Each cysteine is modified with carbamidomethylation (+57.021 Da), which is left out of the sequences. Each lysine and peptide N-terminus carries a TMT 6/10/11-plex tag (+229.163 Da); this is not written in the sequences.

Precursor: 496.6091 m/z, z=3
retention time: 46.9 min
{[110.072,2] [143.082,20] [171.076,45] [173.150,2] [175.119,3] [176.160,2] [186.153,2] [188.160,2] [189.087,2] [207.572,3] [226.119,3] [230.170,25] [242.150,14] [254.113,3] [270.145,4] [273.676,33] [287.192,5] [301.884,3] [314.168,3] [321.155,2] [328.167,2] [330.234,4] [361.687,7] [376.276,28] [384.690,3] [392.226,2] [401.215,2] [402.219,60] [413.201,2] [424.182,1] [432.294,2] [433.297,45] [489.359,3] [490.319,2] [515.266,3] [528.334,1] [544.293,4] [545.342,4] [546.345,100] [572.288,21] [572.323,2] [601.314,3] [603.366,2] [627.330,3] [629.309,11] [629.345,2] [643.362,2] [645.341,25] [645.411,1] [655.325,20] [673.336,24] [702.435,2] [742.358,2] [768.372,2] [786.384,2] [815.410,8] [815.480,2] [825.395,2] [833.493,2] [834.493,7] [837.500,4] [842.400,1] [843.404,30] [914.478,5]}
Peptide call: GDP[Oxidation]GTP[Oxidation]GVP[Oxidation]GK (confidence 90%)
Formula: C58[13C]8H108N14[15N]2O22
Error: +1.4 ppm
Share of listed intensity explained: 81%
Precursor neutral mass: 1486.805 Da
Order not shown by the fragments: none
Assigned peaks: y1 376.28; y2 433.30; y3 546.35; y3^2 273.68; y4 645.41; y5 702.44; y6 815.48; y10^2 601.31; y10^3 401.22; b1 287.19; b2 402.22; b3 515.27; b4 572.29; b5 673.34; b6 786.38; b7 843.40; y3-H2O 528.33; b5-H2O 655.33; b6-H2O 768.37; b7-H2O 825.40; a4 544.29; a5 645.34; a7 815.41; int(P[Oxidation]G-CO) 143.08; int(P[Oxidation]G) 171.08; int(P[Oxidation]GV) 270.15; whole tag 230.17

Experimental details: Organism(s): Mus musculus. Conditions of this sample: material: heart; mixed conditions: sexes and strains or genotypes in one TMT set; fraction: 3. The peptides result from digestion with trypsin. Measured on Q Exactive HF (HCD).